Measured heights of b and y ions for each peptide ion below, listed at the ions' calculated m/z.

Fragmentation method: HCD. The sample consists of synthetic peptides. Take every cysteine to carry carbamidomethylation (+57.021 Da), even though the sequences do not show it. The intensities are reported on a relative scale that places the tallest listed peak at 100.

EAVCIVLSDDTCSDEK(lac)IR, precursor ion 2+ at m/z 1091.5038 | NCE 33
175.119 73 y1
201.087 49 b2
300.155 36 b3
488.319 46 y3
617.362 100 y4
819.421 39 y6

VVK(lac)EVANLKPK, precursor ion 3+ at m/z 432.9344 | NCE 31
147.113 80 y1
199.144 35 b2
244.166 91 y2
264.655 3 b4²⁺
300.197 23 y5²⁺
335.716 15 y6²⁺
372.261 28 y3
399.260 20 b3
406.729 3 b7²⁺
449.771 6 y8²⁺
485.345 16 y4
528.303 45 b4
549.830 98 y9²⁺
599.388 100 y5
627.371 27 b5
670.425 30 y6
698.408 6 b6
769.493 20 y7
898.536 34 y8

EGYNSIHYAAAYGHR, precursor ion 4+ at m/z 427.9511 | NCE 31
156.593 11 y2²⁺
175.119 51 y1
187.071 3 b2
249.130 2 y7³⁺
266.635 36 y4²⁺
302.154 21 y5²⁺
312.178 19 y2
337.672 7 y6²⁺
349.170 21 y9³⁺
369.199 100 y3
373.191 13 y7²⁺
386.865 7 y10³⁺
415.876 13 y11³⁺
453.890 4 y12³⁺
454.722 14 y8²⁺
508.244 7 y13³⁺
523.252 31 y9²⁺
532.263 65 y4
551.210 1 b5
579.794 3 y10²⁺
603.300 28 y5
623.310 9 y11²⁺
674.337 22 y6
680.331 6 y12²⁺
745.374 18 y7
908.437 15 y8
1045.496 1 y9

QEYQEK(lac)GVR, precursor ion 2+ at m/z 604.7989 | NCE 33
175.119 26 y1
258.108 21 b2
266.166 1 y4²⁺
274.187 5 y2
330.687 1 y5²⁺
331.209 48 y3
394.717 2 y6²⁺
421.172 14 b3
476.248 3 y7²⁺
531.325 47 y4
549.230 1 b4
660.367 72 y5
788.426 55 y6
951.489 100 y7
1034.479 1 b8
1080.532 17 y8

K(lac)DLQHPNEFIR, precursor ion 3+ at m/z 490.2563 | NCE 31
175.119 26 y1
288.203 31 y2
316.150 27 b2
339.682 1 y5²⁺
347.680 4 b5²⁺
388.208 50 y6²⁺
396.206 1 b6²⁺
429.234 13 b3
435.271 9 y3
453.227 1 b7²⁺
456.738 31 y7²⁺
517.749 1 b8²⁺
520.767 4 y8²⁺
557.293 12 b4
564.314 14 y4
577.309 15 y9²⁺
591.283 3 b9²⁺
634.823 44 y10²⁺
678.357 26 y5
694.352 12 b5
775.410 100 y6
791.405 1 b6
905.448 2 b7
912.469 15 y7
1034.490 1 b8
1040.527 2 y8
1181.559 1 b9

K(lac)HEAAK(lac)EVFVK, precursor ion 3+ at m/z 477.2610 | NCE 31
147.113 100 y1
197.128 13 y3²⁺
246.181 39 y2
246.663 1 y4²⁺
269.635 10 b4²⁺
305.153 4 b5²⁺
311.184 2 y5²⁺
338.182 42 b2
393.250 56 y3
405.211 6 b6²⁺
411.242 9 y6²⁺
467.225 33 b3
469.733 14 b7²⁺
492.318 32 y4
538.262 47 b4
609.299 63 b5
615.330 2 y10²⁺
621.361 66 y5
642.335 1 b10²⁺
809.415 11 b6
821.477 20 y6
892.514 1 y7
938.458 16 b7
1037.526 1 b8
1184.595 2 b9

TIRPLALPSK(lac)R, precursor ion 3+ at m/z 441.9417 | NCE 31
175.119 11 y1
215.139 3 b2
234.650 1 b4²⁺
280.164 42 y4²⁺
291.192 3 b5²⁺
326.711 6 b6²⁺
336.706 1 y5²⁺
371.240 6 b3
375.235 3 y2
383.253 1 b7²⁺
462.267 22 y3
475.295 2 b9²⁺
559.320 100 y4
581.377 9 b5
611.885 1 y10²⁺
652.414 74 b6
672.404 2 y5
743.441 1 y6
765.498 20 b7

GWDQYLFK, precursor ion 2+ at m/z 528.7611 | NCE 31
147.113 38 y1
244.108 100 b2
294.181 47 y2
359.135 5 b3
407.265 22 y3
487.194 1 b4
570.329 16 y4
698.387 16 y5
763.341 2 b6
813.414 98 y6
910.409 1 b7

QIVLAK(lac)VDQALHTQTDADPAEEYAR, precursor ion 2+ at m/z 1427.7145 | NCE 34
175.119 10 y1
242.150 9 b2
341.218 7 b3
409.219 5 y3
538.262 9 y4
835.394 100 y7
1021.458 8 y9
1466.639 9 y13
1489.837 6 b13
1603.698 14 y14
1787.819 7 y16

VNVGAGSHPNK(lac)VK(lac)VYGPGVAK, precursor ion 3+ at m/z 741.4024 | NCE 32
147.113 9 y1
159.113 1 y3²⁺
214.119 100 b2
218.150 7 y2
313.187 12 b3
317.218 2 y3
370.208 2 b4
374.240 1 y4
410.209 1 b9²⁺
441.246 1 b5
471.293 13 y5
528.314 19 y6
585.299 1 b7
645.377 1 y11²⁺
691.377 18 y7
716.881 1 b13²⁺
722.358 1 b8
750.925 1 y13²⁺
790.446 9 y8
876.457 1 b16²⁺
891.481 1 y16²⁺
933.454 1 b10
955.510 1 y18²⁺
990.562 5 y9
1089.630 1 y10
1133.570 1 b11
1232.638 1 b12
1432.754 1 b13
1500.842 2 y13
1694.886 1 b15

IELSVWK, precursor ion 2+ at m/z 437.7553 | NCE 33
147.113 100 y1
243.134 72 b2
333.192 75 y2
356.218 5 b3
432.261 11 y3
519.293 19 y4
632.377 32 y5
761.419 24 y6